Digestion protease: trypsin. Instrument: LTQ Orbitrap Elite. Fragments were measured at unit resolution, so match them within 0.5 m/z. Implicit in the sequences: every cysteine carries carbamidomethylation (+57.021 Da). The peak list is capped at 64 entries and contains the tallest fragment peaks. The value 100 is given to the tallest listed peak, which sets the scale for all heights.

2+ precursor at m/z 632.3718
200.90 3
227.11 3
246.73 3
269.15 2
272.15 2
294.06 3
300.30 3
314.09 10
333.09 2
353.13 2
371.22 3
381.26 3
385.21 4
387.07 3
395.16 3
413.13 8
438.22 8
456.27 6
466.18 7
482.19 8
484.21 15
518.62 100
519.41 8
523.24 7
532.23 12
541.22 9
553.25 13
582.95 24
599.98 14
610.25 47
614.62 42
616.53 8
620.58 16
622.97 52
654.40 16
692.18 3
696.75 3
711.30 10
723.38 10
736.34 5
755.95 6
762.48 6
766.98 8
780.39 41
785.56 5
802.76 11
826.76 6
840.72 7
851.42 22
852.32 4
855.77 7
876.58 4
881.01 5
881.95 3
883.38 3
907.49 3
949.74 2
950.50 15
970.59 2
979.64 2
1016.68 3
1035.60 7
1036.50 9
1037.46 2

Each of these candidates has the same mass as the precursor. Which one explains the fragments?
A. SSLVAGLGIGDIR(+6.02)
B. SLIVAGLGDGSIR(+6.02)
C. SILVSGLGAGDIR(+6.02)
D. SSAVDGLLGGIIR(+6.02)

Answer B: SLIVAGLGDGSIR(+6.02). In terms of matched b and y ions, the counts are 5 for A, 20 for B, 10 for C and 2 for D.

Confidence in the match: very high, 99%
Fragment matches: 294.06 y2; 314.09 b3; 381.26 y3; 385.21 a4; 395.16 b4-H2O; 413.13 b4; 438.22 y4; 456.27 a5; 466.18 b5-H2O; 484.21 b5; 523.24 b6-H2O; 532.23 y11(2+); 541.22 b6; 553.25 y5; 610.25 y6; 622.97 precursor-H2O(2+); 654.40 b7; 711.30 b8; 723.38 y7; 780.39 y8; 851.42 y9; 852.32 y9 isotope; 883.38 b10; 950.50 y10; 970.59 b11